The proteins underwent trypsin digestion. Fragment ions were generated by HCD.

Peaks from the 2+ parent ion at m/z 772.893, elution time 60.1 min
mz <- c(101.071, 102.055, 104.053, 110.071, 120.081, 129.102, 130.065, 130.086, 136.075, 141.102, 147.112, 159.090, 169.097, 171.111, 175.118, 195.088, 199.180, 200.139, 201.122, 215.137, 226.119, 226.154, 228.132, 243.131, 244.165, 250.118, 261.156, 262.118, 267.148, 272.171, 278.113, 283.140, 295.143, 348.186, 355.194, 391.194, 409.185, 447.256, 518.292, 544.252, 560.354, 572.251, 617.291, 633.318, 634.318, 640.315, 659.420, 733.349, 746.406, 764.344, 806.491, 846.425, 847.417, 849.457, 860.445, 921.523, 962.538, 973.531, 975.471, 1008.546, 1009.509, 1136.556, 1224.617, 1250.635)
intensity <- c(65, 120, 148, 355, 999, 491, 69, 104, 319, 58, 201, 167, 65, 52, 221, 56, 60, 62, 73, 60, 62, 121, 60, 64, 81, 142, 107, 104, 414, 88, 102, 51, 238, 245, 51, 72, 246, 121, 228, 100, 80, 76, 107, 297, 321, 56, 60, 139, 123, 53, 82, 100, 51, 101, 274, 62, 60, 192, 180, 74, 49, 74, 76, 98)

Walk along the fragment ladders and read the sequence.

Precursor record: m/z 772.893 | charge 2+ | neutral mass 1543.771 Da.

y series, reading in from the C-terminus, initial value water plus a proton (19.018):
y1 147.112: +128.094 = K
y2 261.156: +114.044 = N
y3 348.186: +87.030 = S
y4 447.256: +99.070 = V
y5 518.292: +71.036 = A
y6 633.318: +115.026 = a gap consistent with D
y7 746.406: +113.088 = L/I
y8 860.445: +114.039 = N
y9 973.531: +113.086 = L/I
y11 1250.635: +277.104 = a gap (could be N + Y, in either order)
Remainder from the last y ion to MH+: 294.14 = a gap consistent with F + F

b ladder from the N-terminus, baseline proton = 1.007:
b2 295.143: +294.136 = a gap consistent with F + F
b3 409.185: +114.042 = N
b4 572.251: +163.066 = Y

Combined: [294.136 Da]NYLNL[115.026 Da]AVSNK. These steps give only the mass of each gap. Mass does not tell L from I, so L stands for either.

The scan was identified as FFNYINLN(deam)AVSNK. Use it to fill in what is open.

294.136 Da is FF, whose residues add up to 294.137.
115.026 Da is N(deam), whose residues add up to 115.027.
Its calculated mass is 1543.767 Da, and the precursor gives 1543.771.

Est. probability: 99%
Fragment matches:
imm F	120.081
y1-H2O	129.102
a2	267.148
imm Y	136.075
y6	633.318
y8	860.445
b3	409.185
y3	348.186
b2	295.143
y5	518.292
y1	147.112
y9	973.531
int. NY-CO	250.118
y7	746.406
y4	447.256
y2	261.156
y1-NH3	130.086
int. FN	262.118
int. NY	278.113
a4	544.252
y11	1250.635
b4	572.251
int. NYI	391.194
int. IN-CO	200.139
int. IN	228.132
int. AV	171.111